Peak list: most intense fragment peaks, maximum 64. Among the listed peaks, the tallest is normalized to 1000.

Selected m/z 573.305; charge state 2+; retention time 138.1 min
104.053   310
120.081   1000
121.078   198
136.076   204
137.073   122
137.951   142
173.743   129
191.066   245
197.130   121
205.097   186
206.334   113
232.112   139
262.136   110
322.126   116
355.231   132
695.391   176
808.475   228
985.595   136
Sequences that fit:
1) C[Carbamidomethyl]VKPPIIFGD: 0.80
Observed mass: 1144.595 Da
Interpreted peaks: y_2+ 191.066 | b_6+ 695.391 | b_7+ 808.475 | a_2+ 232.112 | int(FG) 205.097 | F immonium 120.081

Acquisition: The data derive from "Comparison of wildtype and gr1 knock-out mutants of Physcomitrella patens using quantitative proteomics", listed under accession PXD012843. The sample derives from Physcomitrium patens. Sample conditions: material: protonema; treatment: low light; mixed genotypes: wild type background (plastid roGFP2 sensor line) and gr1 knockout. enzyme=trypsin. Which instrument and fragmentation? Q Exactive and HCD.